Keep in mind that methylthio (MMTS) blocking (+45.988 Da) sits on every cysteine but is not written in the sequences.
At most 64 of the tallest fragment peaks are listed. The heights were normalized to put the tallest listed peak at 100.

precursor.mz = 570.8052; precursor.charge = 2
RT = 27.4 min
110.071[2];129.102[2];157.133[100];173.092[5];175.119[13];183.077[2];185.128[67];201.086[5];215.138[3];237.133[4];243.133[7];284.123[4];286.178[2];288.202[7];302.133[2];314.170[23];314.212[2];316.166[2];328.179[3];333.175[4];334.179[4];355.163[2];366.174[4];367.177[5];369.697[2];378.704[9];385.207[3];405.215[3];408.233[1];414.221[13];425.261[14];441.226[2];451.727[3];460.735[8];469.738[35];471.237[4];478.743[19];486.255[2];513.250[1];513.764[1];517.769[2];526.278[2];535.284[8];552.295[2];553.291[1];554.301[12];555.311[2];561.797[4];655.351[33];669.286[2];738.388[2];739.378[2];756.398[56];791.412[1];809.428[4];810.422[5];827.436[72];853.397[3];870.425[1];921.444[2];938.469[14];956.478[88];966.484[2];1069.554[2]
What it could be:
- ALEATTEHIR (0.99)
PTMs: none; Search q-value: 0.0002; Residues whose order the peaks leave open: none
Peaks accounted for: 175.119 y1 +R; 288.202 y2 +I; 425.261 y3 +H; 554.301 y4 +E; 655.351 y5 +T; 328.179 y5++; 756.398 y6 +T; 378.704 y6++; 827.436 y7 +A; 414.221 y7++; 956.478 y8 +E; 478.743 y8++; 1069.554 y9 +L; 535.284 y9++; 185.128 b2 +AL; 314.170 b3 +E; 385.207 b4 +A; 486.255 b5 +T; 853.397 b8 +TEH; 966.484 b9 +I; 408.233 y3-NH3; 738.388 y6-H2O; 739.378 y6-NH3; 369.697 y6-H2O++; 809.428 y7-H2O; 405.215 y7-H2O++; 938.469 y8-H2O; 469.738 y8-H2O++; 526.278 y9-H2O++; 157.133 a2; 286.178 a3; 561.797 precursor-H2O++; 173.092 AT internal; 183.077 EA-H2O internal; 201.086 EA internal; 215.138 LE-CO internal; 243.133 LE internal; 284.123 EAT-H2O internal; 302.133 EAT internal; 110.071 H immonium

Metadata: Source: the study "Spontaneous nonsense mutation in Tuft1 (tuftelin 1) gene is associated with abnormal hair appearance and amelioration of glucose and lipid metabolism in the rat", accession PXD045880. Sample from Rattus norvegicus. Sample conditions: strain: BXH6 recombinant inbred; material: liver; genotype: Tuft1 nonsense mutant. Digested with trypsin. For these measurements the instrument was Orbitrap Exploris 480 and fragmentation was done by HCD.